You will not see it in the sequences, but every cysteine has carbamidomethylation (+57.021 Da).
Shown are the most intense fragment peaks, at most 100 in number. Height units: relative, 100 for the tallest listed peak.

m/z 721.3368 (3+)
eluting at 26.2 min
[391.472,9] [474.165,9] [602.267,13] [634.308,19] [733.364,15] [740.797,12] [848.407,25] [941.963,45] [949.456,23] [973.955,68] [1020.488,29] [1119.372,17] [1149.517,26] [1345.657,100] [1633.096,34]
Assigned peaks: 634.308 (y6+), 733.364 (y7+ +V), 848.407 (y8+ +D), 949.456 (y9+ +T), 1020.488 (y10+ +A), 1149.517 (y11+ +E), 1345.657 (y13+ +PV), 973.955 (y18++), 941.963 (y18-CH4SO++), 474.165 (PDNM(+15.99) internal), 602.267 (PDNM(+15.99)K internal)
Leading candidate: TNPDNM(+15.99)KPVEATDVESAAEK, 90%
Precursor mass error: +1.9 ppm | Bond coverage: 8 of 19 | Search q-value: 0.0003

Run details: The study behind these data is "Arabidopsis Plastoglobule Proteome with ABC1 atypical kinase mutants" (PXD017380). Sampled organism(s): Arabidopsis thaliana. Thylakoids pelleted from leaf homogenate; plastoglobules released by sonication and floated on sucrose, lyophilized; SDS-PAGE, lanes cut into 7 or 9 slices, in-gel trypsin digestion; label-free nano-LC-MS/MS on Q Exactive. Conditions of this sample: strain: Col-0; time: 2.5 weeks growth; medium: soil, 16 hour photoperiod. The protease here was trypsin. The data come from Q Exactive.